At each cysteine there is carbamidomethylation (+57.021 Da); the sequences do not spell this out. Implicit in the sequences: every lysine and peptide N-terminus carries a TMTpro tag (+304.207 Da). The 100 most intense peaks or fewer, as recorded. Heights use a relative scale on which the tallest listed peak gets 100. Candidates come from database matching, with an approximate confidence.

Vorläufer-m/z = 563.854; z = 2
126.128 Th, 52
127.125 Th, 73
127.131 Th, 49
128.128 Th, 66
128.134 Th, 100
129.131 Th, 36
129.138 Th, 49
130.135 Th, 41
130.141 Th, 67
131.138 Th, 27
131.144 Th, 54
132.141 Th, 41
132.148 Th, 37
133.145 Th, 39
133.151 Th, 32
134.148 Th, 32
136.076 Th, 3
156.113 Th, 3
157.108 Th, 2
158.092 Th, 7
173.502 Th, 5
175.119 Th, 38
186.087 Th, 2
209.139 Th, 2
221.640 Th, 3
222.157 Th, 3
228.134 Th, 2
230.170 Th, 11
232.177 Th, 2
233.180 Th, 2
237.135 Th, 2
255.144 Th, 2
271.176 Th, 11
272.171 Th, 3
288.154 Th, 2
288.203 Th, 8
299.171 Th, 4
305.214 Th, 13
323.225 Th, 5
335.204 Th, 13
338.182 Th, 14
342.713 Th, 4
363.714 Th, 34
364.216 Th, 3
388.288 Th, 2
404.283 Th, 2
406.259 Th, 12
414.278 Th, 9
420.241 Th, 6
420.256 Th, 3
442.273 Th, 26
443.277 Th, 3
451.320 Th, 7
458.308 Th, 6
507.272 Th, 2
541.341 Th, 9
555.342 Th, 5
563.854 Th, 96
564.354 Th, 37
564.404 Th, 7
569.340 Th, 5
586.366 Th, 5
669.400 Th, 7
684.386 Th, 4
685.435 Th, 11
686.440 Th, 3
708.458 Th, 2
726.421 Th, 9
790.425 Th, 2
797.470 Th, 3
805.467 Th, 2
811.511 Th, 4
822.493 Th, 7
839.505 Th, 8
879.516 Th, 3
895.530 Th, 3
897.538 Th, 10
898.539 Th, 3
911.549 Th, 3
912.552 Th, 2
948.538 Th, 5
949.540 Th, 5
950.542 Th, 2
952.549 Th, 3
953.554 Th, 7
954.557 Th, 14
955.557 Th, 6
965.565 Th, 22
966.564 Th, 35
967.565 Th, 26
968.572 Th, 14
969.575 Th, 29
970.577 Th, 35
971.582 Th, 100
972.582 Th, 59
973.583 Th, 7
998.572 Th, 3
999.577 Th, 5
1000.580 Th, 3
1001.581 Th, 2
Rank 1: HVQGILR
Probability correct: 99%
Mods: only the fixed ones
Explained intensity: 68%
Measured neutral mass: 1125.693 Da
Ion assignments: 126.128 tag reporter, 127.125 tag reporter, 127.131 tag reporter, 128.128 tag reporter, 128.134 tag reporter, 129.131 tag reporter, 129.138 tag reporter, 130.135 tag reporter, 130.141 tag reporter, 131.138 tag reporter, 131.144 tag reporter, 132.141 tag reporter, 132.148 tag reporter, 133.145 tag reporter, 133.151 tag reporter, 134.148 tag reporter, 157.108 y1-H2O+, 158.092 y1-NH3+, 175.119 y1+, 271.176 y2-NH3+, 288.203 y2+, 299.171 internal QGI, 305.214 cleaved tag, 363.714 b4++, 364.216 b4++ isotope, 414.278 a1+, 420.256 b5++, 442.273 b1+, 443.277 b1+ isotope, 458.308 y4+, 541.341 b2+, 555.342 p-NH3++, 563.854 p++, 564.354 p++ isotope, 569.340 y5-NH3+, 586.366 y5+, 669.400 b3+, 685.435 y6+, 686.440 y6+ isotope, 726.421 b4+, 811.511 a5+, 839.505 b5+

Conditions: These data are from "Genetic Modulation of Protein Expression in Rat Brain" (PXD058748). Species of origin: Rattus norvegicus. Experimental condition: material: whole brain. Proteins were digested with trypsin. Spectra from Orbitrap Fusion, fragmentation method HCD.